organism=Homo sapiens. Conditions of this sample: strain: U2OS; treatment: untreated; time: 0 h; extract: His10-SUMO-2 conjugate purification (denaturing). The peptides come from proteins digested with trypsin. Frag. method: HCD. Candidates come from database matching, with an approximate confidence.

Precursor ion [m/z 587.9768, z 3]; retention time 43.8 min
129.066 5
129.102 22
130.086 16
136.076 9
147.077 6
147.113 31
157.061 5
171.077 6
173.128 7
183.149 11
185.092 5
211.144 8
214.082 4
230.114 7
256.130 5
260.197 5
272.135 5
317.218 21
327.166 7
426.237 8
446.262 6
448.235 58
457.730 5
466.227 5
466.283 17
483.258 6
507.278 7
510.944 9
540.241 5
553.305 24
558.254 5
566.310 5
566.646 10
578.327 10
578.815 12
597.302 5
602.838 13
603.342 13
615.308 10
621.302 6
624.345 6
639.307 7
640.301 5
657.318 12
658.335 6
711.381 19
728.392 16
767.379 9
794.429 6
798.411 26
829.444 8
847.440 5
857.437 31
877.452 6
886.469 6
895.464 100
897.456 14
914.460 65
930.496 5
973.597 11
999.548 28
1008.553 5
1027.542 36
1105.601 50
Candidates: {"SSGPTQVPLPSSSFRSK": 0.99}
Molecular formula: C76H124N22O26; Error: +1.6 ppm; Explained intensity: 55%; Backbone bonds with an ion: 10 of 16; Source protein: PR domain zinc finger protein 2 (PRDM2, Q13029); Position in protein: 1538-1554; Organism: Homo sapiens; Neutral mass: 1760.909 Da; Order taken from the database: P4-Q6, S13-S16
Fragment matches:
895.464	y8
448.235	y8++
1105.601	y10
147.113	y1
798.411	y7
553.305	y10++
129.102	y1-H2O
711.381	y6
130.086	y1-NH3
603.342	y11++ isotope
602.838	y11++
657.318	b7
183.149	internal PL-CO
510.944	y14+++
426.237	internal PTQV
211.144	internal PL
639.307	b7-H2O
230.114	internal TQ
327.166	internal PTQ
147.077	a2
624.345	y5
877.452	y8-H2O
794.429	y15++
157.061	b2-H2O
1008.553	y9
185.092	internal PS
540.241	b6-H2O
256.130	internal GPT
558.254	b6
214.082	b3-H2O